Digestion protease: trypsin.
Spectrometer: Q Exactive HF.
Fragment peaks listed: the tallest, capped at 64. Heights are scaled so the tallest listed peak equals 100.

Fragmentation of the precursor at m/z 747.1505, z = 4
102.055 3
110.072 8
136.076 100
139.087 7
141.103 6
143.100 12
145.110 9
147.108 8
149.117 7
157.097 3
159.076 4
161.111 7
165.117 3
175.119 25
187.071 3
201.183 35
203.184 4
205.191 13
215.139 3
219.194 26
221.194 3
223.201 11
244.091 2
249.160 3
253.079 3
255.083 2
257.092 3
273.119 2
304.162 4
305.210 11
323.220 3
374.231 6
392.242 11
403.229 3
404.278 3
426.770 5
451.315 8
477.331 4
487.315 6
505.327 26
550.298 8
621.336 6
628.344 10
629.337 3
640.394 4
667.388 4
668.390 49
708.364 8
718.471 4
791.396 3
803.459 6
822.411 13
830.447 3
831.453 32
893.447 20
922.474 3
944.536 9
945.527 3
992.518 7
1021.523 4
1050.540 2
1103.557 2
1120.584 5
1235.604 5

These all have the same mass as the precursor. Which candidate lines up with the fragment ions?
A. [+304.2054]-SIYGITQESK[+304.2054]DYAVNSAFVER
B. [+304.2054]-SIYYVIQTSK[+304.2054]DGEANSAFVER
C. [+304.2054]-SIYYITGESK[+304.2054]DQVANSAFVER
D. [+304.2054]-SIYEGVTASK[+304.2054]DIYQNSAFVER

Candidate C: [+304.2054]-SIYYITGESK[+304.2054]DQVANSAFVER.

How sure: 0.99
Peak labels: 102.055 -> imm. E | 136.076 -> imm. Y | 159.076 -> int. TG | 175.119 -> y1 | 187.071 -> int. GE | 215.139 -> int. IT | 244.091 -> int. DQ | 273.119 -> int. ANS | 304.162 -> y2 | 305.210 -> intact tag | 392.242 -> b1 | 403.229 -> y3 | 477.331 -> a2 | 487.315 -> b2-H2O | 505.327 -> b2 | 550.298 -> y4 | 621.336 -> y5 | 640.394 -> a3 | 668.390 -> b3 | 708.364 -> y6 | 803.459 -> a4 | 822.411 -> y7 | 831.453 -> b4 | 893.447 -> y8 | 944.536 -> b5 | 992.518 -> y9 | 1021.523 -> y16^2 | 1103.557 -> y10-NH3 | 1120.584 -> y10 | 1235.604 -> y11